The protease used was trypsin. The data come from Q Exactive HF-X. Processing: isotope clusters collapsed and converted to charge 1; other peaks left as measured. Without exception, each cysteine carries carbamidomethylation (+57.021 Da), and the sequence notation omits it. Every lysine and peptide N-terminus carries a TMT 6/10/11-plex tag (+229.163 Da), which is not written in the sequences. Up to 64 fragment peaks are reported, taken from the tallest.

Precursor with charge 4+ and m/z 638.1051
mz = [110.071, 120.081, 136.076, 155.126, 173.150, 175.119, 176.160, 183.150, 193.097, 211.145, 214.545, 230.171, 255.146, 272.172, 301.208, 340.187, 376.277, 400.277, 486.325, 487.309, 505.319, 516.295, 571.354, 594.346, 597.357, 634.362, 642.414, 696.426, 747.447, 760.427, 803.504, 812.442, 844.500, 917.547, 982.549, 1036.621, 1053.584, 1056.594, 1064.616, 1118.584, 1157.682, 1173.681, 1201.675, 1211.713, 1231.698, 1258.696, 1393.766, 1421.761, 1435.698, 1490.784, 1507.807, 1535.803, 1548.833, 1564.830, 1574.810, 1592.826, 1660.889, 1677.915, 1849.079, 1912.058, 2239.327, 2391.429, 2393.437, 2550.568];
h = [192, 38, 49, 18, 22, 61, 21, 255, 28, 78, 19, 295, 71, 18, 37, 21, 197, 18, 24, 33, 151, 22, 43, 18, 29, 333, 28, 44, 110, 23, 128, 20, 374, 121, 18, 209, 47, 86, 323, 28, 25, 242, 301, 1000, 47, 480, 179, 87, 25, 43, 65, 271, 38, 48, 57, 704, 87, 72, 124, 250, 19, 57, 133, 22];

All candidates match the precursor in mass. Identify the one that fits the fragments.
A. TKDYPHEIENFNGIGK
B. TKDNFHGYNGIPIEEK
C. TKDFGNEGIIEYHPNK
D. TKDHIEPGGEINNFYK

B: TKDNFHGYNGIPIEEK.

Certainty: very strong
Assignments: 1592.83 = b10; 1258.70 = b7; 844.50 = y5; 634.36 = y3; 1064.62 = b5; 1201.68 = b6; 230.17 = tag ion; 1535.80 = b9; 183.15 = int. IP-CO; 1173.68 = a6; 1036.62 = a5; 376.28 = y1; 110.07 = imm. H; 1393.77 = a8; 505.32 = y2; 803.50 = b3; 917.55 = b4; 747.45 = y4; 1421.76 = b8; 211.15 = int. IP; 1507.81 = a9; 1574.81 = b10-H2O; 136.08 = imm. Y; 1564.83 = a10; 120.08 = imm. F; 487.31 = y2-H2O; 340.19 = int. PIE